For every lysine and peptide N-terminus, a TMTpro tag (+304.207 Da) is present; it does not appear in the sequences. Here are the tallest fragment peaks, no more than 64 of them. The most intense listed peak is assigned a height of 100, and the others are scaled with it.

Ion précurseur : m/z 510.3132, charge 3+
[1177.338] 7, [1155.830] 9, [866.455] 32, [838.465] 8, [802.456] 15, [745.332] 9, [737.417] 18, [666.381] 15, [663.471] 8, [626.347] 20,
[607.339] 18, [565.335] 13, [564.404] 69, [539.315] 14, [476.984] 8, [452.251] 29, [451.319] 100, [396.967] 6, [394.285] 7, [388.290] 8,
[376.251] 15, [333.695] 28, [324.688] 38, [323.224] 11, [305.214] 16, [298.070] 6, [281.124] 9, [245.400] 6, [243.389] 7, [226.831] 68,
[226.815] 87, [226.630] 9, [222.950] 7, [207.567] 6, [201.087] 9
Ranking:
  M(+15.99)ITAEVIK 99%
PTMs: oxidation on M1
Molecular formula: C56[13C]14H123N11[15N]4O19S
Calculated monoisotopic mass: 1527.9191 Da
Precursor mass error: -0.9 ppm
Matched intensity: 42%
Bond coverage: 7 of 7
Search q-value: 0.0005
From protein: UDP-3-O-acylglucosamine N-acyltransferase (lpxD, Q6MPA8)
Neutral mass: 1527.918 Da
Residues the ladder does not order: none
Fragment matches: 305.214 is cleaved tag, 451.319 is y1, 452.251 is b1, 564.404 is y2, 565.335 is b2, 663.471 is y3, 666.381 is b3, 737.417 is b4, 838.465 is a5, 866.455 is b5

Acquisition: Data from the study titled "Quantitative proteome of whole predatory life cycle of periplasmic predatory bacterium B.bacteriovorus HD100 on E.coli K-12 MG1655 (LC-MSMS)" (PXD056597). Species: Bdellovibrio bacteriovorus HD100. Experimental condition: strain: HD100 and K-12 MG1655; material: cell pellet; genotype: wild type; medium: Ca/HEPES buffer. Proteolysis was carried out with trypsin. The data come from Orbitrap Fusion Lumos.